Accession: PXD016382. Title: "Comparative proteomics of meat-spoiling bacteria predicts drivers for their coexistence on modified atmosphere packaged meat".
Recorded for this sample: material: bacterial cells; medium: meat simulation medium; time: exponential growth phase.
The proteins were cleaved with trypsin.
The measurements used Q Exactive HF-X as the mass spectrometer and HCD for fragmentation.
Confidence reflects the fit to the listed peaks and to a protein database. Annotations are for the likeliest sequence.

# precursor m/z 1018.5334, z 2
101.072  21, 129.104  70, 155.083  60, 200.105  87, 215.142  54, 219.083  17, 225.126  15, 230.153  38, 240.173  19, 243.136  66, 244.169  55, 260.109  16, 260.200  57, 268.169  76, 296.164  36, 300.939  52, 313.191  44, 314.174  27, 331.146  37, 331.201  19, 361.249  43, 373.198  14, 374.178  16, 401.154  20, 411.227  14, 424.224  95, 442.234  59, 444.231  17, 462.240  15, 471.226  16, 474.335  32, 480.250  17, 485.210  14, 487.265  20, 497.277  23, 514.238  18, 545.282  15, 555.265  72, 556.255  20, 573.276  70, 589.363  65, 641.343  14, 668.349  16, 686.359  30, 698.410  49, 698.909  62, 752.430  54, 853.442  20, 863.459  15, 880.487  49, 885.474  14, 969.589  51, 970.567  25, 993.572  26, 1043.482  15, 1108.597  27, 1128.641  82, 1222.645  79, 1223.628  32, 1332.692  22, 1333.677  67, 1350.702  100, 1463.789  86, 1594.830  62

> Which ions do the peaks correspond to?
1350.70 is y11 | 424.22 is b4-H2O | 200.11 is int. AQ | 1463.79 is y12 | 1222.65 is y10 | 555.27 is b5-H2O | 573.28 is b5 | 1333.68 is y11-NH3 | 243.14 is b2 | 589.36 is y5 | 1594.83 is y13 | 442.23 is b4 | 260.20 is y2 | 215.14 is a2 | 752.43 is y6 | 880.49 is y7 | 313.19 is int. LAQ | 361.25 is y3 | 230.15 is int. TK | 331.15 is int. AQM | 296.16 is b3-H2O | 474.34 is y4 | 686.36 is b6 | 314.17 is b3 | 1108.60 is y9 | 993.57 is y8 | 1332.69 is y11-H2O | 101.07 is Q immonium | 853.44 is y14-NH3++ | 444.23 is int. LAQM | 260.11 is int. QM | 471.23 is int. IQND | 668.35 is b6-H2O | 225.13 is b2-H2O | 863.46 is y7-NH3 | 545.28 is a5

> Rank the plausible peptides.
  ELAQMIQNDIQYDLTKL (very strong, 99%)